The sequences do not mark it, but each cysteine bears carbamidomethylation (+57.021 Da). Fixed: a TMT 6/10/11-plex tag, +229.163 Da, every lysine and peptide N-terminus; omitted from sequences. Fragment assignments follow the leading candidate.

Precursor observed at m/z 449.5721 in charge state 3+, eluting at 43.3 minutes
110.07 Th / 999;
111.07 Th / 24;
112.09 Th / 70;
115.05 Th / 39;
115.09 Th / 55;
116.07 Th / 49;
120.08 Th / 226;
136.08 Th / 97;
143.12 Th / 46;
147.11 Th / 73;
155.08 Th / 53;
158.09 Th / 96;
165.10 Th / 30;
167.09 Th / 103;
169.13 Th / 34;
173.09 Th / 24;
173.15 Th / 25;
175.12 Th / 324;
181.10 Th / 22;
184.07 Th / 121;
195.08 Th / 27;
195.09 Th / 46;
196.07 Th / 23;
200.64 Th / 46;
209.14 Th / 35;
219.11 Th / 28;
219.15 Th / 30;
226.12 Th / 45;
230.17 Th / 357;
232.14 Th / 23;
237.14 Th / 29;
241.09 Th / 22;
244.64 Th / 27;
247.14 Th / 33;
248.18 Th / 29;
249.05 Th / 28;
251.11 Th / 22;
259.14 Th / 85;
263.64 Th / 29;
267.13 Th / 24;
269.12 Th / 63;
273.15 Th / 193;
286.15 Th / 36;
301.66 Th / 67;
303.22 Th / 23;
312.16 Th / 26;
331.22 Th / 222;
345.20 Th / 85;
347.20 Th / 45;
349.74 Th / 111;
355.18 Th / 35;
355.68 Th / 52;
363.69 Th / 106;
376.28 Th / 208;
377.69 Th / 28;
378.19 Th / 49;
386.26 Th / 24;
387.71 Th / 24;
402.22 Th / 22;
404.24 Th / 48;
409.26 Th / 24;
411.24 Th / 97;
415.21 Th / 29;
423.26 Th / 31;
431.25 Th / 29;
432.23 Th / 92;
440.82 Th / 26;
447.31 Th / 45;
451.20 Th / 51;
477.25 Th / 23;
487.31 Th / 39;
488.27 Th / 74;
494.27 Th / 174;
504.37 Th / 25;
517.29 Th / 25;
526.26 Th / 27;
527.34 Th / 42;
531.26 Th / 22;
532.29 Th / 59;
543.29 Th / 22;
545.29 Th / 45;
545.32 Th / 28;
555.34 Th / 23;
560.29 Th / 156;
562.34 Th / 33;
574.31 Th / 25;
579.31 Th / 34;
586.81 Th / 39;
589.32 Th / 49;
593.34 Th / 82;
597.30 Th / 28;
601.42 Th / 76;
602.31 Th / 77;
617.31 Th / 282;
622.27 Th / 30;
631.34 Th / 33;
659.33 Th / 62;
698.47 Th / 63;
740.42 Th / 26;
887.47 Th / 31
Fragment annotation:
175.12 → y1
347.20 → y3
494.27 → y4
593.34 → y5
345.20 → b1
432.23 → b2
560.29 → b3
617.31 → b4
377.69 → b5^2+
158.09 → y1-17
259.14 → y2-17
165.10 → y3-18^2+
477.25 → y4-17
404.24 → a2
532.29 → a3
589.32 → a4
110.07 → Imm-H
112.09 → Imm-R-17
120.08 → Imm-F
230.17 → whole tag
Peptide: DSQGHVFATR (confidence 0.99)
Molecular formula: C55[13C]4H92N17[15N]O18
Calculated monoisotopic mass: 1345.6942 Da
Error: +0.2 ppm
Bonds covered: 8 of 9
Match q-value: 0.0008
Source protein: Small ribosomal subunit protein eS4 (RpS4, P41042)
Taxon: Drosophila melanogaster
Observed mass: 1345.694 Da

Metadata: Source species: Drosophila melanogaster. The sample: extract: iPOND streptavidin pull-down of EdU-labelled nascent chromatin; multiplexed conditions: EdU pulse and thymidine chase replicates. Enzymatic digestion was performed using trypsin. Fragmentation | HCD.